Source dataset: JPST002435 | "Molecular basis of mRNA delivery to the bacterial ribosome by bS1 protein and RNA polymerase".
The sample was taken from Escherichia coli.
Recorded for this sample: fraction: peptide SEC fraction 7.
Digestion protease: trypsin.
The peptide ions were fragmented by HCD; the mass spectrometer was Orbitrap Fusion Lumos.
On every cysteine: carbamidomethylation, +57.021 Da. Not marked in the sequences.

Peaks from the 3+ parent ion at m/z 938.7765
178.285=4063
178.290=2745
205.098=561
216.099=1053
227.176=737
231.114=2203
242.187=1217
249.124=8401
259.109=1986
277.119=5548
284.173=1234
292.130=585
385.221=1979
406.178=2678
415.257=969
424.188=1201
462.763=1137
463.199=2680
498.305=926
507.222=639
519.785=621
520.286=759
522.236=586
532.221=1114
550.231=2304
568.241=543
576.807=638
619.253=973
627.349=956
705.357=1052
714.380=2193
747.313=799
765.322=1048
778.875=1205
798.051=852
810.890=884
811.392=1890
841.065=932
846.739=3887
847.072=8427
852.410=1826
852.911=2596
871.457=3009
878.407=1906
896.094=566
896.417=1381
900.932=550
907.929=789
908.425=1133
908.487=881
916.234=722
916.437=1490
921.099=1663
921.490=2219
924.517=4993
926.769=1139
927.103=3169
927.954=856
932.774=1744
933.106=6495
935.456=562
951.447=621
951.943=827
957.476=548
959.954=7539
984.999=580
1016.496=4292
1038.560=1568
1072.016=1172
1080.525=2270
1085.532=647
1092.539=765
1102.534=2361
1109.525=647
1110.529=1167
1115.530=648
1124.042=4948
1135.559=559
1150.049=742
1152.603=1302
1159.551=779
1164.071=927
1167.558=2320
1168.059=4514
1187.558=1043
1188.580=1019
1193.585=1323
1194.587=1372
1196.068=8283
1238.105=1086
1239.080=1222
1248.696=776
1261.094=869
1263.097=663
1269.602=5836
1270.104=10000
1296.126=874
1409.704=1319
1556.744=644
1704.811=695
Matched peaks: no ion series assigned
Sequence: not identified